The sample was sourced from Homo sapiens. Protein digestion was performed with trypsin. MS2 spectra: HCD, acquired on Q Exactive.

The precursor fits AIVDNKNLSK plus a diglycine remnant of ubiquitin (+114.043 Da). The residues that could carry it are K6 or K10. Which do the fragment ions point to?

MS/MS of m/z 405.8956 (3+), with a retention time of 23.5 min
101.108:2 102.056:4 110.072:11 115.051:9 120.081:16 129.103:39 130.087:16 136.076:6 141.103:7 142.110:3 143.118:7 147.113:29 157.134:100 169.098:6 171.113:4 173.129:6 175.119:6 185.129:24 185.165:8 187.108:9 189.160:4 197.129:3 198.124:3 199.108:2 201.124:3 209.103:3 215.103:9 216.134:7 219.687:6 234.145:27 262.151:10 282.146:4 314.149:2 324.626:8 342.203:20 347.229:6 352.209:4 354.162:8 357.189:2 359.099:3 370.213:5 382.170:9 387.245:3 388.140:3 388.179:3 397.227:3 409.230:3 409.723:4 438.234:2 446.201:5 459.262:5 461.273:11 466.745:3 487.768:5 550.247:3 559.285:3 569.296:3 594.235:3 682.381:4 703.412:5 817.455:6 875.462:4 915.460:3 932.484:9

K6 carries the modification: AIVDNK(gg)NLSK. ion(s): y1 at 147.113, y2 at 234.145 and y3 at 347.229 | fits: K6 | does not fit: K10.

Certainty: 99%
Peaks accounted for: 147.113 -> y1; 234.145 -> y2; 347.229 -> y3; 461.273 -> y4; 703.412 -> y5; 352.209 -> y5²⁺; 817.455 -> y6; 409.230 -> y6²⁺; 932.484 -> y7; 466.745 -> y7²⁺; 185.129 -> b2; 129.103 -> y1-H2O; 130.087 -> y1-NH3; 216.134 -> y2-H2O; 915.460 -> y7-NH3; 157.134 -> a2; 173.129 -> int(LS-CO); 187.108 -> int(VD-CO); 201.124 -> int(LS); 215.103 -> int(VD); 357.189 -> int(NK(gg)); 101.108 -> immonium K